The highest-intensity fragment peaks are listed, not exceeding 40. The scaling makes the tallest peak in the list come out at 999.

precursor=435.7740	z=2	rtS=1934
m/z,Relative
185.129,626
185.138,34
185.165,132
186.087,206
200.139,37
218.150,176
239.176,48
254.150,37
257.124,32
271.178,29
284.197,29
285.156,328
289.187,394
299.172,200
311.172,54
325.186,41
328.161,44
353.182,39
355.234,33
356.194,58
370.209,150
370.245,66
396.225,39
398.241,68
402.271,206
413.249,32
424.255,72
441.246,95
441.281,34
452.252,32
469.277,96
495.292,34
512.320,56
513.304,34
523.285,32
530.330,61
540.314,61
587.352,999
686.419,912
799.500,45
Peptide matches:
* ALVGQIAAK (99%)
Monoisotopic mass: 869.5335 Da
Matched intensity: 82%
Backbone bonds with an ion: 7 of 8
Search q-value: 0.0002
Protein's organism: Chlorobaculum tepidum
Precursor neutral mass: 869.533 Da
Residues the ladder does not order: A8-K9
Fragment assignments:
- 185.129: b2
- 186.087: internal GQ
- 200.139: y2-H2O
- 218.150: y2
- 271.178: y3-H2O
- 284.197: b3
- 285.156: internal VGQ
- 289.187: y3
- 299.172: internal GQI
- 370.209: internal GQIA
- 398.241: internal LVGQ
- 402.271: y4
- 441.281: a5
- 452.252: b5-NH3
- 469.277: b5
- 513.304: y5-NH3
- 530.330: y5
- 587.352: y6
- 686.419: y7
- 799.500: y8

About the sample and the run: The sample analysed here came from Chlorobaculum tepidum TLS. Recorded for this sample: material: extracellular sulfur globules; time: 20 hours post incubation. Enzymatic digestion was performed using trypsin. MS/MS fragmentation: HCD.